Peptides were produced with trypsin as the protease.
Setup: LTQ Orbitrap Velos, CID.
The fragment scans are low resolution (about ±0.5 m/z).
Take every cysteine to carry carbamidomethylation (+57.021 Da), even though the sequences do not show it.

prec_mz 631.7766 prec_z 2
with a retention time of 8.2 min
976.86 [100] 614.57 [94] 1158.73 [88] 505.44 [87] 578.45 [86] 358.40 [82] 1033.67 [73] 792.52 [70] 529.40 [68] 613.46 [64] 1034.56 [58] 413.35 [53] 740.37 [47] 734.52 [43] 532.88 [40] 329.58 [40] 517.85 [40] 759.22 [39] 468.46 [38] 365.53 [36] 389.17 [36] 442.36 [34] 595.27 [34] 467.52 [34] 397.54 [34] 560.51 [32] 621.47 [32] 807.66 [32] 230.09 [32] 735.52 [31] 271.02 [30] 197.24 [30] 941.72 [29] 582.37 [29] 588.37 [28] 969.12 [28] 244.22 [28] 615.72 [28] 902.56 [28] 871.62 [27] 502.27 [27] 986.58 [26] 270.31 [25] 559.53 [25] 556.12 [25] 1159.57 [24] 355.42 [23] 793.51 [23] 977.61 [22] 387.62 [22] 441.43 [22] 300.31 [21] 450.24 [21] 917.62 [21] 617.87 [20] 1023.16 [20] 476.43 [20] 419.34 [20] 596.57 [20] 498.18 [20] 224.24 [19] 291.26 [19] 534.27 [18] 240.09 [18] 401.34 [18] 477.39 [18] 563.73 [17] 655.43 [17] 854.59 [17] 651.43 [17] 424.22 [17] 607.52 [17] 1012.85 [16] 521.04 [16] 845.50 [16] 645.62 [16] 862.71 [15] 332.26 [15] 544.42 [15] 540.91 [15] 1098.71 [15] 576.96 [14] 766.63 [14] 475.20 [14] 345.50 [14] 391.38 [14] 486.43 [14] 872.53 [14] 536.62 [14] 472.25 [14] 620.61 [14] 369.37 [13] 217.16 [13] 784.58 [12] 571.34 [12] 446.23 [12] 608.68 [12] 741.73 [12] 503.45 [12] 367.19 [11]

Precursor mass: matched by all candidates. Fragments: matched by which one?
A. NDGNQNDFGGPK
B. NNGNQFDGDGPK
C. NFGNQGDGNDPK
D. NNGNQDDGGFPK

Choose A, NDGNQNDFGGPK. Matched fragment ions of the b and y series: 12 for A, 6 for B, 4 for C and 9 for D.

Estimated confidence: 99%
Fragment assignments: [(244.22, "y2"), (358.40, "y4"), (505.44, "y5"), (620.61, "y6"), (734.52, "y7"), (862.71, "y8"), (1033.67, "y10"), (401.34, "b4"), (529.40, "b5"), (845.50, "y8-NH3"), (270.31, "b3-NH3"), (1034.56, "y10 isotope")]